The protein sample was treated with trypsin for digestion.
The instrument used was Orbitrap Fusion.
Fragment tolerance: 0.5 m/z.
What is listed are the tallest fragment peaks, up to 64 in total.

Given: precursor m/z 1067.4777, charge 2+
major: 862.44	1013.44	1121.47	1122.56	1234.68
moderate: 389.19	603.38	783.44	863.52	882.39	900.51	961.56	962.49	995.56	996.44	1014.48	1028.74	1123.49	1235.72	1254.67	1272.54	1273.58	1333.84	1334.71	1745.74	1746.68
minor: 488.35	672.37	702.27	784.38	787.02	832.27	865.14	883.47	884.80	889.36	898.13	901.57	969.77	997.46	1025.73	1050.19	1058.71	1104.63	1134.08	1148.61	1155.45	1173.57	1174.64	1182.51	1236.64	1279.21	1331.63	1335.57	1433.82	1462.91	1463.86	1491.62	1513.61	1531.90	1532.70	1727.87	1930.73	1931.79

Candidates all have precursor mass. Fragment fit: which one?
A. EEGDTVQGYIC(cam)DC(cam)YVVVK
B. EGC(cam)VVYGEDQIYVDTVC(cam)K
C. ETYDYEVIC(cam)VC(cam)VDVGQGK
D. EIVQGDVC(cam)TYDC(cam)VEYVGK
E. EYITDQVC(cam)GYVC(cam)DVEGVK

Result: C, ETYDYEVIC(cam)VC(cam)VDVGQGK. Matched fragment ions of the b and y series: 2 for A, 2 for B, 18 for C, 3 for D and 1 for E.

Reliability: firm
What each peak is:
m/z 862.44: y8
m/z 1121.47: y10
m/z 1122.56: y10 13C
m/z 1234.68: y11
m/z 1013.44: b8
m/z 1235.72: y11 13C
m/z 995.56: b8-H2O
m/z 900.51: b7
m/z 1272.54: b10
m/z 882.39: b7-H2O
m/z 1333.84: y12
m/z 603.38: y6
m/z 1745.74: b14
m/z 863.52: y8 13C
m/z 1014.48: b8 13C
m/z 1746.68: b14 13C
m/z 389.19: y4
m/z 996.44: b8-H2O 13C
m/z 961.56: y9
m/z 1334.71: y12 13C
m/z 783.44: b6-H2O
m/z 1273.58: b10 13C
m/z 1173.57: b9
m/z 702.27: y7
m/z 488.35: y5
m/z 883.47: b7-H2O 13C
m/z 1174.64: b9 13C
m/z 1058.71: parent-H2O++
m/z 901.57: b7 13C
m/z 1155.45: b9-H2O
m/z 1513.61: b12-H2O
m/z 672.37: b5
m/z 784.38: b6-H2O 13C
m/z 1930.73: b16